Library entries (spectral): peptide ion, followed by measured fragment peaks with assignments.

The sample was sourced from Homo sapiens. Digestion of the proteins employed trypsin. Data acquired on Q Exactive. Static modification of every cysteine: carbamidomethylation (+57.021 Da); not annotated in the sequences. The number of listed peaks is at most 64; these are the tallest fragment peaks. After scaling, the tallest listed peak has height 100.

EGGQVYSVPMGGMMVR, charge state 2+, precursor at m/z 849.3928
{101.071, 5} imm. Q
{110.072, 1}
{120.081, 3}
{136.076, 8} imm. Y
{158.092, 1} y1-NH3
{169.061, 3} b2-H2O
{173.129, 4}
{175.119, 9} y1
{183.113, 2}
{186.087, 15} internal-GQ
{187.072, 1} b2
{197.128, 2} internal-VP
{198.088, 3}
{201.124, 1}
{229.119, 2}
{240.134, 3}
{243.109, 18} internal-GGQ
{261.120, 4}
{285.156, 15} internal-GQV
{296.197, 1}
{297.154, 4}
{326.147, 3}
{332.161, 2}
{342.179, 4} internal-GGQV
{354.140, 20} b4-H2O
{368.192, 4}
{372.151, 16} b4
{390.208, 3}
{392.181, 2}
{408.186, 4}
{412.183, 2}
{425.216, 6}
{426.199, 6}
{436.184, 3}
{443.229, 4}
{453.208, 15} b5-H2O
{454.197, 3} b5-NH3
{467.260, 3}
{471.220, 7} b5
{481.276, 2}
{490.191, 1}
{540.243, 7}
{589.260, 3}
{593.289, 1} y5
{616.272, 1} b6-H2O
{634.283, 1} b6
{639.309, 6}
{650.310, 4} y6
{703.307, 3} b7-H2O
{841.424, 3}
{861.372, 4} y8-NH3
{878.404, 100} y8
{943.521, 3}
{977.475, 12} y9
{1064.504, 30} y10
{1097.497, 5}
{1098.505, 16}
{1099.505, 18}
{1227.569, 41} y11
{1298.599, 2}
{1299.607, 4}
{1326.635, 10} y12
{1327.618, 3}
{1412.679, 3}
P(correct): 0.99

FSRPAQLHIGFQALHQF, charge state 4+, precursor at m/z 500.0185
{101.071, 15} imm. Q
{104.053, 4}
{110.072, 60} imm. H
{120.081, 100} imm. F
{129.103, 12}
{130.050, 9}
{136.076, 5}
{147.076, 20}
{153.102, 5}
{155.093, 3}
{157.097, 6}
{166.086, 4} y1
{173.129, 3}
{175.119, 6}
{185.165, 8}
{201.105, 6}
{201.124, 5}
{213.160, 3}
{223.156, 4} internal-LH-CO
{251.150, 14} internal-LH
{261.091, 3}
{266.125, 8} internal-HQ
{276.134, 11} y2-H2O
{277.117, 7} y2-NH3
{294.145, 5} y2
{322.187, 9} internal-ALH
{339.213, 3}
{344.182, 3} b6^2
{379.210, 4} internal-QLH
{381.721, 7}
{391.206, 4} b3
{395.720, 8}
{396.166, 5}
{416.298, 3}
{431.203, 15} y3
{433.220, 4}
{450.244, 6} internal-AQLH
{455.257, 27}
{469.254, 35} b8^2
{480.771, 3}
{511.796, 3}
{525.795, 8} b9^2
{540.296, 3}
{544.288, 6} y4
{554.307, 33} b10^2
{602.401, 4}
{605.979, 3}
{613.844, 13}
{615.322, 9} y5
{627.842, 10} b11^2
{636.354, 15}
{653.375, 6}
{654.360, 3}
{687.355, 5} b6
{691.871, 7} b12^2
{709.328, 3}
{726.358, 3} y6-NH3
{727.386, 4} b13^2
{762.429, 7}
{772.449, 5} a7
{785.416, 3}
{786.423, 8}
{800.441, 16} b7
{937.503, 6} b8
P(correct): 0.99

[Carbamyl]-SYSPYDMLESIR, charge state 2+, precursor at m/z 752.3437
{104.053, 2} imm. M
{110.072, 2}
{115.087, 2}
{119.050, 2}
{120.081, 3}
{129.103, 3}
{131.045, 2} b1
{136.076, 100} imm. Y
{147.113, 2}
{157.097, 7} internal-SP-CO
{159.092, 3}
{168.601, 2}
{169.134, 3}
{175.119, 22} y1
{185.092, 3} internal-SP
{185.165, 3}
{200.139, 7}
{210.025, 3}
{223.108, 20} internal-YS-CO
{228.134, 3}
{233.129, 18} internal-PY-CO
{251.103, 13} internal-YS
{261.123, 9} internal-PY
{276.098, 52} b2-H2O
{288.202, 2} y2
{294.108, 23} b2
{335.137, 4}
{336.860, 2}
{338.134, 7}
{353.146, 3} a3
{363.128, 6} b3-H2O
{375.238, 13} y3
{376.152, 19} internal-PYD
{381.140, 8} b3
{393.223, 2}
{463.181, 3} internal-SPYD
{479.195, 2}
{504.280, 18} y4
{507.192, 4} internal-PYDM
{562.275, 23} y9^2
{591.329, 2}
{596.792, 3} y10-H2O^2
{605.793, 3} y10^2
{617.362, 20} y5
{748.400, 29} y6
{836.347, 2}
{863.431, 37} y7
{887.503, 2}
{1026.492, 22} y8
{1123.545, 93} y9
{1210.567, 16} y10
P(correct): 0.90